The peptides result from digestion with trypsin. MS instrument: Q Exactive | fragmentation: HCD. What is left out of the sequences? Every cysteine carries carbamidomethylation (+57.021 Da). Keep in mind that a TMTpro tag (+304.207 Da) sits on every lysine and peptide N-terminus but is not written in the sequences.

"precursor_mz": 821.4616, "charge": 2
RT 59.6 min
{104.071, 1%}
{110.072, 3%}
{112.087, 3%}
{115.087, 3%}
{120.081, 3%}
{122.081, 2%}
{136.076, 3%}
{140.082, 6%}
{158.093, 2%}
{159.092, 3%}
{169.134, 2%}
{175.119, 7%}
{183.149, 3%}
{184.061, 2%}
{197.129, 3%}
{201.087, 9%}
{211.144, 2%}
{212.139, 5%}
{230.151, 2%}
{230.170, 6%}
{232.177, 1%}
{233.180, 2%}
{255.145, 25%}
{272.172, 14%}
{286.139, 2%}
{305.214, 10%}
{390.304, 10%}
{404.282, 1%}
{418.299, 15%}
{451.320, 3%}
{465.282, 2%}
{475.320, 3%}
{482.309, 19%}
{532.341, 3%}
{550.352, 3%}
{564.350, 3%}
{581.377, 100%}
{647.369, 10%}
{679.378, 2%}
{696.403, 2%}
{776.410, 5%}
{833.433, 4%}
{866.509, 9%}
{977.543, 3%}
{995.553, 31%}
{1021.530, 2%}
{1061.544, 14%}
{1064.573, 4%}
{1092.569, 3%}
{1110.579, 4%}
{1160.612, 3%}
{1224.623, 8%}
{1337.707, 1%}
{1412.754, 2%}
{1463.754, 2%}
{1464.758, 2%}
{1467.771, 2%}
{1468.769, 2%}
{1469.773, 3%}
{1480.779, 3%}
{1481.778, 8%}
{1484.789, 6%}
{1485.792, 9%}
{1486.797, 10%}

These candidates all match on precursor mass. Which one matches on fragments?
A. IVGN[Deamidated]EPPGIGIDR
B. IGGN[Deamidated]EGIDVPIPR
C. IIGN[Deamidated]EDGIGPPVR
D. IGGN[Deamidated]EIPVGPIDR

B.

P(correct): 99%
Peak annotations: 581.38 (y5), 995.55 (y9), 255.15 (y2-NH3), 482.31 (y4), 418.30 (b1), 272.17 (y2), 1061.54 (b8), 305.21 (whole tag), 390.30 (a1), 647.37 (b4), 866.51 (y8), 1224.62 (y12), 175.12 (y1), 776.41 (b5), 1110.58 (y10), 833.43 (b6), 112.09 (R-NH3 immonium), 1160.61 (b9), 1092.57 (y10-H2O), 183.15 (PI-CO internal), 564.35 (y5-NH3), 475.32 (b2), 977.54 (y9-H2O), 532.34 (b3), 197.13 (VP internal), 465.28 (y4-NH3), 696.40 (y6), 158.09 (y1-NH3), 211.14 (PI internal), 286.14 (GID internal), 169.13 (VP-CO internal), 679.38 (y6-NH3)